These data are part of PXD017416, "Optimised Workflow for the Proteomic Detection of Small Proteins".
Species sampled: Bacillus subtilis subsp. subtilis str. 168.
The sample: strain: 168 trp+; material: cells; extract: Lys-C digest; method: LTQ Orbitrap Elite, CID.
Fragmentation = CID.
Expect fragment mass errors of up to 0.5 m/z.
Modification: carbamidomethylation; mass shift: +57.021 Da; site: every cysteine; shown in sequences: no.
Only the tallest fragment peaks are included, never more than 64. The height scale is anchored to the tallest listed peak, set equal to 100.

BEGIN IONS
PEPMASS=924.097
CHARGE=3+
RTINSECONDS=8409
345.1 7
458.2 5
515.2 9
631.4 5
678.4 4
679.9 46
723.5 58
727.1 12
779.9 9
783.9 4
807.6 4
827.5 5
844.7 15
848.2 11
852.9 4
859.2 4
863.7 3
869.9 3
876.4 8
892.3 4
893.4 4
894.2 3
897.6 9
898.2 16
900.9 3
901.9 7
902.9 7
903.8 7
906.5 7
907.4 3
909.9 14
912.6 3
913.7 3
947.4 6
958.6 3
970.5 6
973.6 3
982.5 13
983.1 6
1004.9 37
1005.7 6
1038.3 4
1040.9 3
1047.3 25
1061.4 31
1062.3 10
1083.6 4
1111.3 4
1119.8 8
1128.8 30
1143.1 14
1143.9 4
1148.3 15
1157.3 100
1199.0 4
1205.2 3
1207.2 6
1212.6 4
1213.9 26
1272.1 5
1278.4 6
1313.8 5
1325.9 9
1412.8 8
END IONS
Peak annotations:
345.1  b3
458.2  b4
515.2  b5
631.4  y9(2+)
678.4  b6
679.9  y10(2+)
723.5  y11(2+)
779.9  y12(2+)
807.6  b7
844.7  y13(2+)
898.2  b15(2+)
900.9  y14(2+)
970.5  b8
982.5  y15(2+)
1047.3  y16(2+)
1083.6  b9
1128.8  y17(2+)
1148.3  y18-H2O(2+) or b19-H2O(2+)
1157.3  y18(2+)
1212.6  b10
1213.9  y19(2+)
1278.4  y20(2+)
1313.8  y21(2+)
1325.9  b11
1412.8  b12
Top hit: [Carbamyl]-TAELGYEYIELSPREDFCPFYK
Estimated probability: 0.90
Mods: carbamylation on the N-terminus
Monoisotopic mass: 2769.2632 Da
From protein: Protein IolH (iolH, P42418)
Organism: Bacillus subtilis
Precursor neutral mass: 2769.269 Da
Order not shown by the fragments: R14-E15, D16-K22